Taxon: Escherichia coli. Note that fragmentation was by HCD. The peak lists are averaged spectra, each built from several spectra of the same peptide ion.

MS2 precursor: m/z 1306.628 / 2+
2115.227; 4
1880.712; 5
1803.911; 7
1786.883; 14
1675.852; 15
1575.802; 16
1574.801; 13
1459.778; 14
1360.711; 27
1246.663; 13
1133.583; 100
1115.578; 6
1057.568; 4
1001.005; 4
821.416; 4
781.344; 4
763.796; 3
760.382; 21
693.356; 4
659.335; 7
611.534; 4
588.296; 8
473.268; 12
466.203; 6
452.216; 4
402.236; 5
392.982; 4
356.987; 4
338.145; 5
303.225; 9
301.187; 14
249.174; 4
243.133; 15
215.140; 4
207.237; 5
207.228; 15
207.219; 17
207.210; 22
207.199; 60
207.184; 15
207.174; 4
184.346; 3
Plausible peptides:
1. IELSS(+79.97)AQQTDVNLPYITADATGPK [low, 50%]
2. IELS(+79.97)SAQQTDVNLPYITADATGPK [low, 50%]
The peaks do not settle the modification site.
Source protein: Chaperone protein DnaK (dnaK, P0A6Y8)
Labelled peaks under the best match:
mz,ion
215.14,a2
243.13,b2
301.19,y3
402.24,y4
473.27,y5
588.30,y6
659.34,y7
760.38,y8
1115.58,y11-H2O
1133.58,y11
1246.66,y12
1360.71,y13
1459.78,y14
1574.80,y15
1575.80,y15 iso1
1675.85,y16
1786.88,y17-NH3
1803.91,y17